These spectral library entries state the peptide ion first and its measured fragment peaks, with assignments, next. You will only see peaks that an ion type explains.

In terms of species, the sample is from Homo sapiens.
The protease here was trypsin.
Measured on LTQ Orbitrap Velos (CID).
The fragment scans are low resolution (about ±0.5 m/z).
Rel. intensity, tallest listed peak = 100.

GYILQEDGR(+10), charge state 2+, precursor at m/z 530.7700
[221.13, 19] "b2"
[334.17, 45] "b3"
[486.13, 66] "y4"
[487.27, 28] "y4 M+1"
[575.43, 22] "b5"
[614.27, 100] "y5"
[615.21, 32] "y5 M+1"
[727.27, 96] "y6"
[728.25, 27] "y6 M+1"
[819.47, 24] "b7"
[840.34, 22] "y7"
[858.46, 28] "b8-H2O"
Reliability: confident, 99%